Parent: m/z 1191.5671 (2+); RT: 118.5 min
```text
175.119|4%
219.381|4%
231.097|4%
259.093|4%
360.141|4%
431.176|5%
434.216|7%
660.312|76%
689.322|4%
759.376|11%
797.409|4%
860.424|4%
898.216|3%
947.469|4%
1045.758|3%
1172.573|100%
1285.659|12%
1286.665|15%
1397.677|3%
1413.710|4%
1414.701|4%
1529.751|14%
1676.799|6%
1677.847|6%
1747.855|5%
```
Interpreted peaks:
  175.119 y1
  434.216 y3
  660.312 y5
  759.376 y6
  860.424 y7
  947.469 y8
  1172.573 y10
  1285.659 y11
  1413.710 y12
  689.322 b6-H2O
  231.097 TE internal
  259.093 EE internal
  360.141 TEE internal
  431.176 TEEA internal
  1286.665 y11 isotope
  1414.701 y12 isotope
Match: LYTEEAFDQLPQSTVPEMQR (confidence 90%)
Modified residues: none
Molecular formula: C104H160N26O36S
Intensity explained: 85%
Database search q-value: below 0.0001
Organism: Mus musculus
Stretches of unproven order: L1-D8, P11-Q12, P16-E17, M18-Q19

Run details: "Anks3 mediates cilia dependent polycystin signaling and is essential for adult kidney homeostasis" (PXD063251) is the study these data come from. Sample species: Mus musculus. The proteins were cleaved with trypsin. Recorded on Q Exactive Plus.